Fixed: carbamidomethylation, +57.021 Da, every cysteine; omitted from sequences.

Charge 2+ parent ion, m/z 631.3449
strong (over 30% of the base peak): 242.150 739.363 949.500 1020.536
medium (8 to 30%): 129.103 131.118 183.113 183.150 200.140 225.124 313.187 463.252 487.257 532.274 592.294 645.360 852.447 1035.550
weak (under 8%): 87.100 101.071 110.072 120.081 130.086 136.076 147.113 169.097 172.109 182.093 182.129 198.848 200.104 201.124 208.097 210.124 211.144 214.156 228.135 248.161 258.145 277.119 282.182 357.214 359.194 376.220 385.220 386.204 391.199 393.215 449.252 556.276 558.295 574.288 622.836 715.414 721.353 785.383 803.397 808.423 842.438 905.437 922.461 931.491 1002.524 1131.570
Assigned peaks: 949.500 -> y8, 242.150 -> b2, 1020.536 -> y9, 739.363 -> y6, 463.252 -> y4, 225.124 -> b2-NH3, 852.447 -> y7, 183.150 -> internal PI-CO, 592.294 -> y5, 313.187 -> b3, 129.103 -> y1-H2O, 487.257 -> internal PIFE, 211.144 -> internal PI, 1131.570 -> y10-NH3, 574.288 -> y5-H2O, 931.491 -> y8-H2O, 147.113 -> y1, 622.836 -> precursor-NH3^2, 393.215 -> b4-NH3, 277.119 -> internal FE, 721.353 -> y6-H2O, 101.071 -> imm. Q, 248.161 -> y2, 1002.524 -> y9-H2O, 200.104 -> internal QA, 172.109 -> internal QA-CO, 120.081 -> imm. F, 130.086 -> y1-NH3, 169.097 -> internal AP, 214.156 -> a2, 359.194 -> y3-NH3, 376.220 -> y3, 282.182 -> internal API
Peptide: IQAPIFESQTK, near certain, 99%
Molecular formula: C57H92N14O18
Error: +3.0 ppm
Explained intensity: 74%
Bond coverage: 9 of 10
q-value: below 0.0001
Order not fixed by the main ion series: I1-Q2
Probable co-eluting peptide: QVLNYLEQQK (2+, m/z 631.84): 228.135 -> b2, 532.274 -> y4, 645.360 -> y5, 808.423 -> y6, 922.461 -> y7, 1035.550 -> y8

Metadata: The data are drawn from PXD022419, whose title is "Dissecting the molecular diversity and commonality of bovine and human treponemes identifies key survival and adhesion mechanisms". Experimental condition: organism: Treponema phagedenis; material: cell pellet. The peptides result from digestion with trypsin. Tandem mass spectra were obtained on Q Exactive.